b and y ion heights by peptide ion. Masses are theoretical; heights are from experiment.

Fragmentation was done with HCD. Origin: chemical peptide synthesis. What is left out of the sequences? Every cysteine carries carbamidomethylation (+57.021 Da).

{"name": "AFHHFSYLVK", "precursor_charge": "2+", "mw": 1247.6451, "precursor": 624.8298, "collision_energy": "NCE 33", "msms": [[147.113, 100, "y1"], [219.113, 3, "b2"], [246.181, 56, "y2"], [356.172, 80, "b3"], [359.265, 14, "y3"], [445.701, 23, "b7^2+"], [447.248, 40, "y7^2+"], [493.231, 24, "b4"], [502.243, 15, "b8^2+"], [515.777, 79, "y8^2+"], [522.329, 7, "y4"], [589.311, 7, "y9^2+"], [609.361, 28, "y5"], [640.299, 25, "b5"], [727.331, 21, "b6"], [756.429, 55, "y6"], [890.394, 68, "b7"], [893.488, 85, "y7"], [1003.478, 63, "b8"], [1030.547, 7, "y8"], [1102.547, 14, "b9"]]}

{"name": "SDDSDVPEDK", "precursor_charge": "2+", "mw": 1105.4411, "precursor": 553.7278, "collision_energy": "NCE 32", "msms": [[147.113, 3, "y1"], [203.066, 42, "b2"], [262.140, 18, "y2"], [294.155, 1, "y5^2+"], [318.093, 25, "b3"], [391.182, 3, "y3"], [395.185, 1, "y7^2+"], [405.125, 4, "b4"], [452.698, 1, "y8^2+"], [488.235, 100, "y4"], [510.212, 1, "y9^2+"], [520.152, 10, "b5"], [587.304, 19, "y5"], [619.221, 3, "b6"], [702.330, 12, "y6"], [716.273, 1, "b7"], [789.362, 16, "y7"], [845.316, 1, "b8"], [904.389, 23, "y8"], [1019.416, 3, "y9"]]}

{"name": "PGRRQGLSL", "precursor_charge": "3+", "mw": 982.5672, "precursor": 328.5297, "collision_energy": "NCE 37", "msms": [[132.102, 57, "y1"], [155.081, 4, "b2"], [219.134, 15, "y2"], [234.146, 27, "b4^2+"], [298.175, 20, "b5^2+"], [311.183, 8, "b3"], [326.686, 100, "b6^2+"], [383.228, 10, "b7^2+"], [426.744, 3, "b8^2+"], [443.764, 1, "y8^2+"], [467.284, 9, "b4"], [595.342, 1, "b5"], [652.364, 13, "b6"], [765.448, 1, "b7"]]}

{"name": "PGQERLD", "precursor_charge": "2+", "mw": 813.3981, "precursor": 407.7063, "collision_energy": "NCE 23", "msms": [[134.045, 3, "y1"], [155.081, 12, "b2"], [283.140, 5, "b3"], [284.646, 6, "b5^2+"], [330.669, 2, "y5^2+"], [341.188, 6, "b6^2+"], [403.230, 6, "y3"], [412.183, 2, "b4"], [532.273, 13, "y4"], [568.284, 2, "b5"], [660.331, 23, "y5"], [717.353, 100, "y6"]]}

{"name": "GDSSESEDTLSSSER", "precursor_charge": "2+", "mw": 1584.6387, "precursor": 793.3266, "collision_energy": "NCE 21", "msms": [[175.119, 10, "y1"], [347.120, 16, "b4"], [476.162, 40, "b5"], [478.226, 21, "y4"], [565.258, 95, "y5"], [663.786, 17, "y12^2+"], [678.342, 40, "y6"], [692.237, 21, "b7"], [707.302, 27, "y13^2+"], [779.389, 24, "y7"], [894.416, 64, "y8"], [908.312, 18, "b9"], [1021.396, 27, "b10"], [1023.459, 42, "y9"], [1108.428, 13, "b11"], [1110.491, 100, "y10"]]}

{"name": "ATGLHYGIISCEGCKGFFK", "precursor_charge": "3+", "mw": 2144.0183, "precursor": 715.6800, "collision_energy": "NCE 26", "msms": [[147.113, 64, "y1"], [173.092, 23, "b2"], [230.114, 12, "b3"], [294.181, 29, "y2"], [343.198, 11, "b4"], [422.213, 25, "y7^2+"], [480.257, 50, "b5"], [486.734, 10, "y8^2+"], [498.271, 21, "y4"], [566.749, 14, "y9^2+"], [610.265, 27, "y10^2+"], [643.320, 31, "b6"], [666.807, 26, "y11^2+"], [700.341, 37, "b7"], [751.860, 57, "y13^2+"], [786.397, 14, "y6"], [813.425, 88, "b8"], [833.392, 82, "y14^2+"], [843.418, 63, "y7"], [852.895, 14, "b16^2+"], [901.921, 100, "y15^2+"], [926.429, 25, "b17^2+"], [926.509, 48, "b9"], [958.463, 12, "y16^2+"], [972.461, 58, "y8"], [986.974, 49, "y17^2+"], [1013.541, 20, "b10"], [1132.491, 25, "y9"], [1219.523, 48, "y10"], [1302.615, 11, "b12"]]}

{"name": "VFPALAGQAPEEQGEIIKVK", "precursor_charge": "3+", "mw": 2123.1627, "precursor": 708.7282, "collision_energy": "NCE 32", "msms": [[147.113, 19, "y1"], [246.181, 21, "y2"], [247.144, 44, "b2"], [300.726, 2, "y5^2+"], [344.197, 6, "b3"], [374.276, 41, "y3"], [393.758, 6, "y7^2+"], [415.234, 6, "b4"], [457.787, 4, "y8^2+"], [487.360, 23, "y4"], [522.308, 5, "y9^2+"], [528.318, 4, "b5"], [586.830, 2, "y10^2+"], [599.355, 3, "b6"], [600.444, 19, "y5"], [635.356, 100, "y11^2+"], [670.875, 36, "y12^2+"], [729.487, 9, "y6"], [734.904, 3, "y13^2+"], [763.415, 41, "y14^2+"], [786.508, 50, "y7"], [798.933, 48, "y15^2+"], [855.472, 41, "b9"], [855.475, 41, "y16^2+"], [890.994, 24, "y17^2+"], [914.567, 22, "y8"], [939.520, 66, "y18^2+"], [1013.054, 2, "y19^2+"], [1043.609, 21, "y9"], [1172.652, 12, "y10"], [1269.705, 98, "y11"], [1340.742, 27, "y12"], [1468.801, 3, "y13"], [1525.822, 12, "y14"], [1596.859, 5, "y15"]]}